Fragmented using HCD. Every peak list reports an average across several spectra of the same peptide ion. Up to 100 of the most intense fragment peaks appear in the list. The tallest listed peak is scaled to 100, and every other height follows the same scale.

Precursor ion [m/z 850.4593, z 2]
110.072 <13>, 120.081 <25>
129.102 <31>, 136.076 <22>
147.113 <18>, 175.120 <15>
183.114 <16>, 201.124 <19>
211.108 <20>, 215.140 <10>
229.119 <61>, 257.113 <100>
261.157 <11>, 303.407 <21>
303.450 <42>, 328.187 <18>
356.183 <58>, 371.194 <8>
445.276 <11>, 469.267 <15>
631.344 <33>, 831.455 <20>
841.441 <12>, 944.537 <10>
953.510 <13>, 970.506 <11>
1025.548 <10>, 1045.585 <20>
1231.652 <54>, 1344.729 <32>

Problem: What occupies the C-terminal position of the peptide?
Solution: Lysine, written K.

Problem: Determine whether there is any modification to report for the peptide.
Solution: Yes, the peptide bears acetylation on the N-terminus.

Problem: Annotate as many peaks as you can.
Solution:
- 147.113: y1+ +K
- 261.157: y2+ +N
- 445.276: y4+ +LA
- 631.344: y6+ +GE
- 831.455: y8+ +TV
- 944.537: y9+ +I
- 1045.585: y10+ +T
- 1231.652: y12+ +GE
- 1344.729: y13+ +I
- 257.113: b2+ +[Acetyl]-DV
- 356.183: b3+ +V
- 469.267: b4+ +I
- 970.506: b9+
- 129.102: y1-H2O+
- 229.119: a2+
- 328.187: a3+
- 841.441: p-H2O++
- 183.114: int TV-H2O
- 201.124: int TV
- 215.140: int TI
- 371.194: int GELA

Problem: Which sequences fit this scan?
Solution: [Acetyl]-DVVIGETITVGELANK (prob. 0.99)

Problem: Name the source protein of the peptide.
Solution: Translation initiation factor IF-2 (infB, P0A705), residues 309 to 324.

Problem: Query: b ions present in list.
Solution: b2, b3, b4 and b9.